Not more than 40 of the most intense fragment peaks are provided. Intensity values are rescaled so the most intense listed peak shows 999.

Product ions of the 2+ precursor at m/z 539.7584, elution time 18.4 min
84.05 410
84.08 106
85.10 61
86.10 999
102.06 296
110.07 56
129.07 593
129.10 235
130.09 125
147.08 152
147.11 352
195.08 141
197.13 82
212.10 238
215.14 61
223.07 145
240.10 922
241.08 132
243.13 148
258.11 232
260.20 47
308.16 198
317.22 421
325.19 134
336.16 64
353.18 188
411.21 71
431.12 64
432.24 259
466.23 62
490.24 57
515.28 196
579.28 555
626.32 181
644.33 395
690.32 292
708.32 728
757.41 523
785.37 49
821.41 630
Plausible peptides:
1) EQLEM(+15.99)DGLK (prob. 99%)
PTMs: oxidation on M5
Precursor mass error: +0.9 ppm
Protein match: Catalase (SMACR_06468, A0A8S8ZN54)
Fragment ions:
84.05 410 immonium E-H2O
84.08 106 immonium K-NH3
85.10 61 ?
86.10 999 immonium L/I
102.06 296 a1
110.07 56 ?
129.07 593 ?
129.10 235 y1-H2O
130.09 125 y1-NH3
147.08 152 ?
147.11 352 y1
195.08 141 ?
197.13 82 ?
212.10 238 ?
215.14 61 int(LE-CO)
223.07 145 ?
240.10 922 b2-H2O
241.08 132 b2-NH3
243.13 148 int(LE)
258.11 232 b2
260.20 47 y2
308.16 198 ?
317.22 421 y3
325.19 134 ?
336.16 64 ?
353.18 188 b3-H2O
411.21 71 y7(2+)
431.12 64 ?
432.24 259 y4
466.23 62 y8-H2O(2+)
490.24 57 ?
515.28 196 y5-CH4SO
579.28 555 y5
626.32 181 ?
644.33 395 y6-CH4SO
690.32 292 y6-H2O
708.32 728 y6
757.41 523 y7-CH4SO
785.37 49 ?
821.41 630 y7

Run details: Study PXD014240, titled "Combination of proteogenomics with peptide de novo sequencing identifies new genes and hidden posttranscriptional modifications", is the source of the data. Organism(s): Sordaria macrospora. Experimental condition: strain: R19027 (wild type); genotype: wild type; genome: PRJNA391581; material: mycelium; time: 7 days; medium: BMM liquid medium; method: trypsin digestion, pH 8. Digestion enzyme: trypsin.